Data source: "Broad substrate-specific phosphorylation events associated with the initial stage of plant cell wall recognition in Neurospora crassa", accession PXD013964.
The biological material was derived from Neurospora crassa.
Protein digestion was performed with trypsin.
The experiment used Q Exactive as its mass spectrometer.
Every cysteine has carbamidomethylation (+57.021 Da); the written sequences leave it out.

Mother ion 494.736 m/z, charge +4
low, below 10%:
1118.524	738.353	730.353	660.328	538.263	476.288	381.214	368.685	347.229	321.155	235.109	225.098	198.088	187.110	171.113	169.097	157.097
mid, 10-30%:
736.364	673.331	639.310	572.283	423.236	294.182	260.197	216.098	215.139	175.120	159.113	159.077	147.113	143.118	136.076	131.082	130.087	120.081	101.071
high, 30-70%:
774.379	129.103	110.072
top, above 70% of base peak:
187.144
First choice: TGGVSVGYHSASHPTDFTR, probability 90%
Modified residues: none; Calculated mass: 1974.9184 Da; Intensity explained: 36%; Backbone bonds with an ion: 8 of 18; From protein: Presequence protease, mitochondrial (cym-1, Q7S7C0); Location: 635-653; Residues whose order the peaks leave open: T1-G2, V4-H9, S10-H13, F17-T18
Peaks accounted for:
ion	m/z
imm. H	110.072
imm. F	120.081
a2	131.082
imm. Y	136.076
b2	159.077
y1	175.120
b3-18	198.088
b3	216.098
y6(2+)	368.685
y3	423.236
y4	538.263
y5	639.310
y6	736.364
y10	1118.524